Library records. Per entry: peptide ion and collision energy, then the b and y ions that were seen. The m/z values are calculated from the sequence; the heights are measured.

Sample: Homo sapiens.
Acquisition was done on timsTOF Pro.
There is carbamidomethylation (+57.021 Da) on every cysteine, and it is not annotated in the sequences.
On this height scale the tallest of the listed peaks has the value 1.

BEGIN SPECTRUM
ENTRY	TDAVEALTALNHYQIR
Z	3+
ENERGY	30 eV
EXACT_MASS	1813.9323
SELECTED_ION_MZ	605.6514
Product m/z	rel. int.	Annotation
217.082	0.69	b2
288.119	0.72	b3
288.203	0.35	y2
387.187	0.50	b4
415.717	0.27	y6++
472.259	0.33	y7++
516.230	0.64	b5
558.301	0.56	y9++
579.325	0.57	y4
587.267	0.31	b6
614.844	1.00	y10++
650.362	0.79	y11++
714.883	0.88	y12++
716.384	0.36	y5
764.418	0.63	y13++
799.936	0.59	y14++
830.427	0.24	y6
857.450	0.30	y15++
943.511	0.30	y7
1014.548	0.31	y8
1115.596	0.32	y9
END SPECTRUM

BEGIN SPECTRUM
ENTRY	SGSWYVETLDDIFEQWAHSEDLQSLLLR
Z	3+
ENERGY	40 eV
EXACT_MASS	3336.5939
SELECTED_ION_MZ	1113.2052
Product m/z	rel. int.	Annotation
581.235	0.44	b5
655.857	1.00	y11++
809.346	0.63	b7
1023.478	0.38	b9
1100.555	0.75	y18++
1158.069	0.76	y19++
1329.656	0.85	y22++
END SPECTRUM

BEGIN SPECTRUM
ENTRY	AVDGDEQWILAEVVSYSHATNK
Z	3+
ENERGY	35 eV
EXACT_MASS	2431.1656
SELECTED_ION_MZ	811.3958
Product m/z	rel. int.	Annotation
454.217	0.95	y8++
570.299	0.30	y5
657.331	0.29	y6
709.867	0.21	y13++
715.289	0.16	b7
766.409	0.59	y14++
820.395	0.36	y7
859.449	0.58	y15++
907.427	0.30	y8
988.000	0.49	y17++
1006.495	0.44	y9
1045.513	0.33	y18++
1105.564	0.38	y10
1131.537	1.00	y20++
1327.616	0.51	b12
END SPECTRUM

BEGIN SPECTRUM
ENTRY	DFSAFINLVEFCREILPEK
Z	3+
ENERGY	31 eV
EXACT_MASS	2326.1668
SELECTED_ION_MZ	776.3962
Product m/z	rel. int.	Annotation
263.103	0.51	b2
350.135	0.71	b3
373.208	0.50	y3
421.172	1.00	b4
568.240	0.60	b5
599.376	0.39	y5
660.834	0.46	y10++
710.369	0.23	y11++
766.911	0.44	y12++
795.367	0.22	b7
823.932	0.21	y13++
880.474	0.31	y14++
954.008	0.41	y15++
989.527	0.31	y16++
1033.043	0.76	y17++
END SPECTRUM

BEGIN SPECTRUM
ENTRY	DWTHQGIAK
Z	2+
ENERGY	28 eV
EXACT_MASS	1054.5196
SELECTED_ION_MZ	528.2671
Product m/z	rel. int.	Annotation
302.114	1.00	b2
331.234	0.64	y3
388.255	0.71	y4
516.314	0.74	y5
540.220	0.33	b4
653.373	0.83	y6
668.279	0.50	b5
725.300	0.28	b6
754.421	0.98	y7
838.384	0.30	b7
909.421	0.75	b8
END SPECTRUM

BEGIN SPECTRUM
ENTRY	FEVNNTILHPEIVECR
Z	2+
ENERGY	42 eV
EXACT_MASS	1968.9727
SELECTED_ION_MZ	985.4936
Product m/z	rel. int.	Annotation
277.118	1.00	b2
563.261	0.59	y4
902.440	0.69	y7
1039.499	0.56	y8
1068.547	0.48	b9
1152.583	0.45	y9
END SPECTRUM

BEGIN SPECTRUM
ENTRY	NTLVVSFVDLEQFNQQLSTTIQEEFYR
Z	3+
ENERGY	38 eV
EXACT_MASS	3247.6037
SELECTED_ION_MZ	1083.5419
Product m/z	rel. int.	Annotation
329.182	0.44	b3
428.250	0.80	b4
485.251	0.42	y3
527.319	1.00	b5
614.293	0.31	y4
614.351	0.33	b6
743.336	0.27	y5
761.419	0.36	b7
821.907	0.16	y13++
860.488	0.54	b8
871.394	0.75	y6
952.463	0.41	y15++
984.479	0.16	y7
1016.492	0.40	y16++
1085.526	0.45	y8
1088.599	0.07	b10
1186.574	0.06	y9
1217.641	0.05	b11
1273.606	0.05	y10
1386.690	0.14	y11
1411.188	0.37	y23++
1606.811	0.20	b14
END SPECTRUM

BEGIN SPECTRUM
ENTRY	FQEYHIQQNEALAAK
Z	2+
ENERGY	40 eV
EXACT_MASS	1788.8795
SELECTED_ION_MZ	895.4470
Product m/z	rel. int.	Annotation
218.150	0.84	y2
276.134	0.56	b2
402.271	0.57	y4
602.351	0.66	y6
705.299	1.00	b5
716.394	0.79	y7
946.442	0.31	b7
972.511	0.43	y9
1085.595	0.91	y10
END SPECTRUM